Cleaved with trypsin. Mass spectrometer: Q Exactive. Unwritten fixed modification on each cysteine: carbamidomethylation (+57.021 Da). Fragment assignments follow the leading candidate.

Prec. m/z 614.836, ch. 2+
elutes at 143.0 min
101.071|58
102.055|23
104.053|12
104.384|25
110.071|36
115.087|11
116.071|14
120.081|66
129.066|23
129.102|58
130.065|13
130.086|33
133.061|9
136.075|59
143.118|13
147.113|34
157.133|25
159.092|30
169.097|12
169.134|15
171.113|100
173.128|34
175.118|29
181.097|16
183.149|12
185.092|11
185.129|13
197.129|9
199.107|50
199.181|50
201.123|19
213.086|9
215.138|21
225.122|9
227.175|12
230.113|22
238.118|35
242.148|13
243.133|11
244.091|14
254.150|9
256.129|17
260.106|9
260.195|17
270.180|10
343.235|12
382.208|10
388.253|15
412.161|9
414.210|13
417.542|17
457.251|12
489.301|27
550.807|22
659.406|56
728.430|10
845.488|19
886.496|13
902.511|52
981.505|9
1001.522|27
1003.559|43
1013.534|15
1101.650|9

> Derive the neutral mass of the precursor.
Subtract 1.00728 from the m/z and multiply the result by 2: 1227.657 Da.

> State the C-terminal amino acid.
K, that is, lysine.

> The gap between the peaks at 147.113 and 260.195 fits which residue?
The spacing comes out at 113.082. That corresponds to leucine or isoleucine (L/I), residue mass 113.084.

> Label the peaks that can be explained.
a(2): 101.071
b(2): 129.066
y(1)-H2O: 129.102
y(1)-NH3: 130.086
y(1): 147.113
W immonium: 159.092
internal PTG-H2O: 238.118
internal PTG: 256.129
y(2): 260.195
y(3): 388.253
internal GWGL: 414.210
y(4): 489.301
y(10)^2: 550.807
y(6): 659.406
y(7): 845.488
y(8): 902.511
y(9): 1003.559

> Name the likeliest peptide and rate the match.
GAPTGWGLTQIK - 99%

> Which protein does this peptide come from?
Cys/Met metabolism PLP-dependent enzyme (L490_1772, A0ABR4RBZ9), residues 239 to 250.

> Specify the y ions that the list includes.
y1, y2, y3, y4, y6, y7, y8, y9 and y10.

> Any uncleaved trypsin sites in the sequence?
Missed cleavages: none.